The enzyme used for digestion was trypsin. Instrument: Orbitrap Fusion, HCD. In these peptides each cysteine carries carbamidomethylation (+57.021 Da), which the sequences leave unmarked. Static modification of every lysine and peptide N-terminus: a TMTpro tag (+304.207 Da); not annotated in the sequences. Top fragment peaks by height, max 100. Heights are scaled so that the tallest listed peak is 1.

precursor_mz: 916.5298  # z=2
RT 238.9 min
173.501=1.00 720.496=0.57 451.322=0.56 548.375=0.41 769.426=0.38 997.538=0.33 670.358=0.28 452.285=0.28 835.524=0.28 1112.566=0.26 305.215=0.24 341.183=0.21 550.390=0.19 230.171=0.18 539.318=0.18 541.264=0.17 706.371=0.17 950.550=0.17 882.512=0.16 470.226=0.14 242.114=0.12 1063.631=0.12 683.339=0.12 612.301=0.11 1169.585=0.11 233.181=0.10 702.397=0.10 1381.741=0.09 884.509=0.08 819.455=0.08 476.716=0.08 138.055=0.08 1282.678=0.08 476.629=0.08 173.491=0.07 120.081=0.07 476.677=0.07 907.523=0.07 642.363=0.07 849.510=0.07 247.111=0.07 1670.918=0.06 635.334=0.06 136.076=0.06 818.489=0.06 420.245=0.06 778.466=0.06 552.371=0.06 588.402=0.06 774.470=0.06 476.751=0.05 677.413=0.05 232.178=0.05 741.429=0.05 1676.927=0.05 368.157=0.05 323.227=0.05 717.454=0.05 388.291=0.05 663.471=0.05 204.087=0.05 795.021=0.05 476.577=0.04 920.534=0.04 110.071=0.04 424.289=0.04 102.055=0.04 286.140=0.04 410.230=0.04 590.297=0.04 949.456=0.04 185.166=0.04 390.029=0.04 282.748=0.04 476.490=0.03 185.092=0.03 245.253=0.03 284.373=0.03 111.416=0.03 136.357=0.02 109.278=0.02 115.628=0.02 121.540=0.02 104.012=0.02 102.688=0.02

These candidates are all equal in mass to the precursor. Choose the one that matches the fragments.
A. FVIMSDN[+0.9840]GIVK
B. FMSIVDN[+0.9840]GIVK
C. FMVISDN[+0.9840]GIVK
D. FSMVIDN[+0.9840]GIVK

Result: D, FSMVIDN[+0.9840]GIVK.

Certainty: near certain, 99%
Assignments:
- y4, 720.50
- y1, 451.32
- b4, 769.43
- b6, 997.54
- b3, 670.36
- b1, 452.29
- y5, 835.52
- b7, 1112.57
- intact tag, 305.22
- y2, 550.39
- b2, 539.32
- y6, 950.55
- b5, 882.51
- y7, 1063.63
- b8, 1169.59
- b10, 1381.74
- b9, 1282.68
- F immonium, 120.08
- precursor-H2O^2, 907.52
- a3, 642.36
- a4, 741.43
- y3, 663.47
- a1, 424.29
- internal N[+0.9840]GI, 286.14